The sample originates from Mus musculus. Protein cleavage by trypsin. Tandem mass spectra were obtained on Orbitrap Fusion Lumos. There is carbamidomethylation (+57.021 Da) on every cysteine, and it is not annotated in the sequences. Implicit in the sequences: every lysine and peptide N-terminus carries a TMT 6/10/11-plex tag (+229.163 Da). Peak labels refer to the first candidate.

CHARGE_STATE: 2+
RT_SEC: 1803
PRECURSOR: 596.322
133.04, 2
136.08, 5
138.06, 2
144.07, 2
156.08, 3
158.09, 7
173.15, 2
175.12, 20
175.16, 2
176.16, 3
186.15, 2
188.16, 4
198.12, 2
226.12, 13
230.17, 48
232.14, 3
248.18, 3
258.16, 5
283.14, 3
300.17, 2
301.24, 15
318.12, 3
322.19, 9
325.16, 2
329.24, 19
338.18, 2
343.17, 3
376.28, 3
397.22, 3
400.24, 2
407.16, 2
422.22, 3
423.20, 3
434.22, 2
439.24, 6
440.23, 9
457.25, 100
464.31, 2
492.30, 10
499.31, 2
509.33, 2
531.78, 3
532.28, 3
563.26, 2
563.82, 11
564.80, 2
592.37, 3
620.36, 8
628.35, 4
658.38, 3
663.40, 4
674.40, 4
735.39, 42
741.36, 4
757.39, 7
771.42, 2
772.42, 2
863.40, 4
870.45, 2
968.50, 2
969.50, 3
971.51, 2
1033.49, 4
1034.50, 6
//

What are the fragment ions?
175.12 is y_1+, 232.14 is y_2+, 457.25 is y_4+, 863.40 is y_7+, 329.24 is b_1+, 492.30 is b_2+, 620.36 is b_3+, 735.39 is b_4+, 158.09 is y_1-NH3+, 343.17 is y_3-NH3+, 439.24 is y_4-H2O+, 440.23 is y_4-NH3+, 423.20 is y_7-H2O++, 301.24 is a_1+, 464.31 is a_2+, 592.37 is a_3+, 198.12 is internal-PQ-CO, 226.12 is internal-PQ, 283.14 is internal-PQG, 407.16 is internal-YQD, 136.08 is immonium Y, 230.17 is tag ion

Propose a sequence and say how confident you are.
#1 VYQDPQGR (confidence 0.99)

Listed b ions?
b1, b2, b3 and b4.

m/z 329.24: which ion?
For m/z 329.24, the assignment is b_1+: the first residue (V), charge 1+.

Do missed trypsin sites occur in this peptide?
No missed cleavages.

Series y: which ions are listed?
y1, y2, y4 and y7.